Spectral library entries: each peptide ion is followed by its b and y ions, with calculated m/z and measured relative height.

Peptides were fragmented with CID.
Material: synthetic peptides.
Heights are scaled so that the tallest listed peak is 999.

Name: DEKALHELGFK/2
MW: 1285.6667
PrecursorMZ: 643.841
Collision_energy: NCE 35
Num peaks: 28
245.077 87 b_2+
279.150 10 b_5++
294.181 294 y_2+
297.168 24 y_5++
347.680 29 b_6++
351.203 85 y_3+
373.172 195 b_3+
412.201 23 b_7++
422.240 18 y_7++
444.209 147 b_4+
457.758 107 y_8++
464.287 155 y_4+
497.254 113 b_9++
521.806 478 y_9++
557.293 192 b_5+
570.788 129 b_10++
586.327 999 y_10++
593.329 175 y_5+
694.352 106 b_6+
730.388 287 y_6+
823.394 78 b_7+
843.472 337 y_7+
914.509 454 y_8+
936.479 89 b_8+
993.500 42 b_9+
1042.604 79 y_9+
1140.568 139 b_10+
1171.647 1 y_10+

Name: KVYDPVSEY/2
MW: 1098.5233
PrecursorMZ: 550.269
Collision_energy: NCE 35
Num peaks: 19
182.081 263 y_1+
228.171 11 b_2+
302.160 1 b_5++
311.124 78 y_2+
351.695 28 b_6++
391.234 170 b_3+
395.211 14 b_7++
398.156 385 y_3+
459.732 111 b_8++
497.224 12 y_4+
506.261 325 b_4+
594.277 305 y_5+
603.314 15 b_5+
702.382 804 b_6+
709.304 220 y_6+
789.414 351 b_7+
872.367 41 y_7+
918.457 999 b_8+
971.436 5 y_8+

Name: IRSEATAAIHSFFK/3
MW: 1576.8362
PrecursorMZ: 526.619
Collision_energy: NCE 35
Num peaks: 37
179.116 2 b_3++
221.128 8 y_3++
264.644 9 y_4++
270.192 28 b_2+
279.156 16 b_5++
294.181 167 y_2+
333.174 546 y_5++
357.224 70 b_3+
365.198 139 b_7++
389.716 197 y_6++
400.717 265 b_8++
425.235 238 y_7++
441.250 134 y_3+
457.259 124 b_9++
460.753 294 y_8++
486.267 137 b_4+
511.277 198 y_9++
546.795 46 y_10++
557.304 158 b_5+
569.304 225 b_11++
642.838 265 b_12++
654.833 100 y_12++
658.352 492 b_6+
665.341 999 y_5+
716.373 841 b_13++
729.389 383 b_7+
732.883 335 y_13++
778.425 404 y_6+
800.426 711 b_8+
849.462 210 y_7+
913.510 411 b_9+
920.499 60 y_8+
1021.547 7 y_9+
1050.569 3 b_10+
1092.584 2 y_10+
1137.601 2 b_11+
1284.670 1 b_12+

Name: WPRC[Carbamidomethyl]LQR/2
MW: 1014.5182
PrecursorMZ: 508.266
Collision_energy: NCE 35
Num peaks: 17
175.119 585 y_1+
284.139 115 b_2+
288.650 62 y_4++
300.639 20 b_4++
303.178 100 y_2+
357.181 68 b_5++
366.700 660 y_5++
415.227 409 y_6++
416.262 211 y_3+
421.211 114 b_6++
440.240 131 b_3+
576.292 660 y_4+
600.271 198 b_4+
713.355 135 b_5+
732.393 61 y_5+
829.446 20 y_6+
841.414 999 b_6+

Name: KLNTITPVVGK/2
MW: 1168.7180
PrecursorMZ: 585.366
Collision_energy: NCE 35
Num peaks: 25
204.134 352 y_2+
242.186 185 b_2+
250.166 13 y_5++
303.203 289 y_3+
336.208 11 b_6++
356.229 65 b_3+
357.231 65 y_7++
402.271 28 y_4+
407.755 5 y_8++
457.277 445 b_4+
464.777 71 y_9++
499.324 588 y_5+
512.313 232 b_10++
521.319 189 y_10++
570.361 479 b_5+
600.372 609 y_6+
671.409 304 b_6+
713.456 487 y_7+
768.461 42 b_7+
814.503 396 y_8+
867.530 499 b_8+
928.546 999 y_9+
966.598 695 b_9+
1023.620 354 b_10+
1041.630 799 y_10+

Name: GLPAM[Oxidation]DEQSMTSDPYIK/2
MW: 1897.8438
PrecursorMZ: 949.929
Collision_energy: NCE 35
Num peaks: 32
268.166 1 b_3+
339.203 1 b_4+
423.260 4 y_3+
486.238 6 b_5+
520.313 136 y_4+
521.250 45 y_9++
601.265 4 b_6+
635.340 23 y_5+
707.314 1 y_12++
722.372 27 y_6+
730.308 6 b_7+
780.831 5 y_13++
816.350 7 y_14++
823.420 51 y_7+
858.366 18 b_8+
864.876 999 y_15++
921.418 2 y_16++
954.460 2 y_8+
1041.492 44 y_9+
1076.439 26 b_10+
1169.551 20 y_10+
1177.486 13 b_11+
1264.518 11 b_12+
1298.593 21 y_11+
1379.545 81 b_13+
1413.620 22 y_12+
1476.598 1 b_14+
1560.656 10 y_13+
1631.693 4 y_14+
1639.661 4 b_15+
1728.745 3 y_15+
1752.745 13 b_16+